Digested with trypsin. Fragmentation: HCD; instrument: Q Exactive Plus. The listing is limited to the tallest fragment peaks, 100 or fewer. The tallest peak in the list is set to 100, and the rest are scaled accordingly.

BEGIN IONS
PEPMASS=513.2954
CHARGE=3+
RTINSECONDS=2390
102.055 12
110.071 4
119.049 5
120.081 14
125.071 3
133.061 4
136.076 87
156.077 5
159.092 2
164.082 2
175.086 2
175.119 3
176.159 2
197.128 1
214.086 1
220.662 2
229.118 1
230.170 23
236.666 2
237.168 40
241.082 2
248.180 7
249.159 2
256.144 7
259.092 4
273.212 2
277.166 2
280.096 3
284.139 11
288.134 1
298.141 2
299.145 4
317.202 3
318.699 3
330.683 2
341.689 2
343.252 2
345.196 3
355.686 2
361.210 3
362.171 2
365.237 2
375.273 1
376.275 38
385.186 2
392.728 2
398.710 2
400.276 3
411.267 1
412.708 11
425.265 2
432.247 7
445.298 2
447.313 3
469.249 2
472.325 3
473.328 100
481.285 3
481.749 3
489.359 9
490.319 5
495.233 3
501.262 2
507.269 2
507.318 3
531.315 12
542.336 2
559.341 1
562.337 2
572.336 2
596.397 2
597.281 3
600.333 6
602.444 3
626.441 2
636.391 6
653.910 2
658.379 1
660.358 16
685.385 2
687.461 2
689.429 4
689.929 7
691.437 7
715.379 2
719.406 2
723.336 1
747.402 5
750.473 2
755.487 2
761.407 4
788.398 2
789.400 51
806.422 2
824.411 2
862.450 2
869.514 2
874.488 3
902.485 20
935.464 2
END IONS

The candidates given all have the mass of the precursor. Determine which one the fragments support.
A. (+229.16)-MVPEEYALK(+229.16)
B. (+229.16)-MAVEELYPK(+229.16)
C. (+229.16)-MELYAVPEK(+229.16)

The answer is B. In terms of matched b and y ions, the counts are 3 for A, 11 for B and 2 for C.

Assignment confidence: very high
Annotated peaks:
y1: 376.275
y2: 473.328
y2++: 237.168
y3: 636.391
y3++: 318.699
b1: 361.210
b2: 432.247
b3: 531.315
b4: 660.358
b5: 789.400
b6: 902.485
a5: 761.407
a6: 874.488
internal-VE: 229.118
internal-EE-H2O: 241.082
internal-EE: 259.092
E immonium: 102.055
Y immonium: 136.076
cleaved tag: 230.170